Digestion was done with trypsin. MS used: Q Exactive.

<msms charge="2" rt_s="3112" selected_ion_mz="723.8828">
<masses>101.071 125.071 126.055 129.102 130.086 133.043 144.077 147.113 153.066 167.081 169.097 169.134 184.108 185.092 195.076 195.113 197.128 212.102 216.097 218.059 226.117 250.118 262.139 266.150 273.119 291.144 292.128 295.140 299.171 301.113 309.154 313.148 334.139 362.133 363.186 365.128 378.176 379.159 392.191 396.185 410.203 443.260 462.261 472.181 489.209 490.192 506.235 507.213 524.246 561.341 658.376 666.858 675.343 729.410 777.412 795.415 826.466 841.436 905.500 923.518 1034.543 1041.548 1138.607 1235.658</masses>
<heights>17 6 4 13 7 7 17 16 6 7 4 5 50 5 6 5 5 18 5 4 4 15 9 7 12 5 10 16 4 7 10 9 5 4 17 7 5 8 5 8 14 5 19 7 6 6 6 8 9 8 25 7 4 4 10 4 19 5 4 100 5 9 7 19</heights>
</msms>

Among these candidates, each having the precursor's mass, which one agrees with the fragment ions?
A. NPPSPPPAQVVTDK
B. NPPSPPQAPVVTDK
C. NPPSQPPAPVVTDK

Option C, NPPSQPPAPVVTDK.

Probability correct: 0.99
Assigned peaks: 101.07 is immonium Q, 129.10 is y1-H2O, 130.09 is y1-NH3, 147.11 is y1, 167.08 is int. PS-H2O, 169.10 is int. PA, 169.13 is int. PV-CO, 184.11 is a2, 185.09 is int. PS, 195.08 is b2-NH3, 195.11 is int. PP, 197.13 is int. PV, 212.10 is b2, 216.10 is int. SQ, 226.12 is int. QP, 262.14 is y2, 266.15 is int. PPA, 291.14 is b3-H2O, 292.13 is b3-NH3, 295.14 is int. PSQ-H2O, 309.15 is b3, 313.15 is int. PSQ, 363.19 is y3, 378.18 is b4-H2O, 379.16 is b4-NH3, 396.19 is b4, 410.20 is int. PPSQ, 506.24 is b5-H2O, 507.21 is b5-NH3, 524.25 is b5, 561.34 is int. PPAPVV, 658.38 is y6, 666.86 is y13(2+), 729.41 is y7, 826.47 is y8, 905.50 is y9-H2O, 923.52 is y9, 1034.54 is y10-NH3, 1138.61 is y11, 1235.66 is y12